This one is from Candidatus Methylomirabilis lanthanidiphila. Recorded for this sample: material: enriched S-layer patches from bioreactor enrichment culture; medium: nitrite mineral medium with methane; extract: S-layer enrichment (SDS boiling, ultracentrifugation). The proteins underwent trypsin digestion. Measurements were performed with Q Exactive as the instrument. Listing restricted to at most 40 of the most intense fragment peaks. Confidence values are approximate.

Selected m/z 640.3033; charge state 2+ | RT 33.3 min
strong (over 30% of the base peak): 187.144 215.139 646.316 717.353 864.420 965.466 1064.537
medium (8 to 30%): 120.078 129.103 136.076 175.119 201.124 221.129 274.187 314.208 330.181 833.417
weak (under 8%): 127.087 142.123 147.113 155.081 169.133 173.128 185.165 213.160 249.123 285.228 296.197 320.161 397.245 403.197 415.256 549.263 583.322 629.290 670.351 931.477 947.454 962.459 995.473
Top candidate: GPYEYSPPDVR - 0.90
Formula: C58H82N14O19
Calculated mass: 1278.5881 Da
Error: +3.1 ppm
Bonds covered: 7 of 10
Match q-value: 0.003
Neutral mass: 1278.592 Da
Order not shown by the fragments: G1-P2, P7-D9
Ion assignments: 127.087 (a2), 136.076 (Imm-Y), 155.081 (b2), 175.119 (y1), 274.187 (y2), 583.322 (y5), 670.351 (y6), 833.417 (y7), 962.459 (y8)